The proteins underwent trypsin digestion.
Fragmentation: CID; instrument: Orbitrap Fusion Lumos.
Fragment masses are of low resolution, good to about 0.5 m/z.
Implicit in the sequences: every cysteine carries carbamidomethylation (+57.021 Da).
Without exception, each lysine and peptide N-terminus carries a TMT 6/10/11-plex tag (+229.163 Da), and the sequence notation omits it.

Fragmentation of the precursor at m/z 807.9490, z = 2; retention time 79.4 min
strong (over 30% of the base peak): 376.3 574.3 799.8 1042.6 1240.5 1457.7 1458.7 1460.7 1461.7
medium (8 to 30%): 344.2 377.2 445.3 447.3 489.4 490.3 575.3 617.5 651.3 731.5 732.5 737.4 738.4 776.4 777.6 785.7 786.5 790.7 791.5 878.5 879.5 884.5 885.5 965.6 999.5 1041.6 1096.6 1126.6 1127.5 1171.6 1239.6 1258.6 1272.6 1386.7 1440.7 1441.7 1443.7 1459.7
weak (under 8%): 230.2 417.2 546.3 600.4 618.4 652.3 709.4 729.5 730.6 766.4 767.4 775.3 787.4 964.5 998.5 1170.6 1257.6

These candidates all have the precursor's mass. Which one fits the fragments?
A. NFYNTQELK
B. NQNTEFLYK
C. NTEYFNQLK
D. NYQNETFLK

The answer is NTEYFNQLK, option C.

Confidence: 0.99
Fragment annotation:
  344.2 b1
  376.3 y1
  377.2 y1 iso1
  417.2 a2
  445.3 b2
  489.4 y2
  546.3 a3
  574.3 b3
  600.4 y3-NH3
  617.5 y3
  709.4 a4
  731.5 y4
  737.4 b4
  738.4 b4 iso1
  799.8 p-NH3++
  878.5 y5
  884.5 b5
  998.5 b6
  1041.6 y6
  1126.6 b7
  1170.6 y7
  1239.6 b8